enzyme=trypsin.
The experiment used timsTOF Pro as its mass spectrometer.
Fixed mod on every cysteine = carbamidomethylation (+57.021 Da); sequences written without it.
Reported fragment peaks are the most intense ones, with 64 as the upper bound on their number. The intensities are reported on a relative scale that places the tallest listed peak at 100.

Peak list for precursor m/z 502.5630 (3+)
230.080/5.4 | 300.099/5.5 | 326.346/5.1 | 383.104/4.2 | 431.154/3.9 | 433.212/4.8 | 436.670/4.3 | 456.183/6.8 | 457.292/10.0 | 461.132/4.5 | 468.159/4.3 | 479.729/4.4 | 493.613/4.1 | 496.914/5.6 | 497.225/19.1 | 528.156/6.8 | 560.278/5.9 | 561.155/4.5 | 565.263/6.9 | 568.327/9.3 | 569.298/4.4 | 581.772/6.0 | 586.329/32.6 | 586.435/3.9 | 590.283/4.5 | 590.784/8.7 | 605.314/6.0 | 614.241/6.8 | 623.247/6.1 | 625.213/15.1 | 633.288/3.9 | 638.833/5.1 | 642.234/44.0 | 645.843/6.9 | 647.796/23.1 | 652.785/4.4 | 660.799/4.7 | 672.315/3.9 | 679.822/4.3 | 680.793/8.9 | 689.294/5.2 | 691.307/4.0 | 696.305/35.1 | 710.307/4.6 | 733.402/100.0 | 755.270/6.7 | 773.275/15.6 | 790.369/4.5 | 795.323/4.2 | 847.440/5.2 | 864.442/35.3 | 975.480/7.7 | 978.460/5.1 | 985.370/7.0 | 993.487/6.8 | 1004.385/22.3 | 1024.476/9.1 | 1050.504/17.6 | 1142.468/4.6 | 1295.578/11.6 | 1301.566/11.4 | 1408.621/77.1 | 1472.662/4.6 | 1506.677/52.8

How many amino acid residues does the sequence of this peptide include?
Peptide length = 13 residues.

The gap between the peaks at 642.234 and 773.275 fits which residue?
That is a gap of 131.041, so it matches methionine (M) (residue mass 131.040).

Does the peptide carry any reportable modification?
Negative.

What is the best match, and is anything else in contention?
PNDEGEMFERPGK
Match confidence: 0.99

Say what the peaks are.
230.08 int(ND), 457.29 y4, 568.33 y5-H2O, 569.30 y5-NH3, 581.77 y10-NH3 2+, 586.33 y5, 590.28 y10 2+, 614.24 a6, 625.21 b6-NH3, 642.23 b6, 647.80 y11 2+, 696.31 y12-NH3 2+, 733.40 y6, 755.27 b7-H2O, 773.28 b7, 864.44 y7, 975.48 y8-H2O, 993.49 y8, 1050.50 y9, 1408.62 y12

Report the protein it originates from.
Cytochrome c1 (AM587_10009228, A0A0W8CW94), residues 132 to 144; number of other genes with the same peptide: 3.

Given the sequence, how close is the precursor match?
m/z (calc) = 502.5612; error = +3.7 ppm.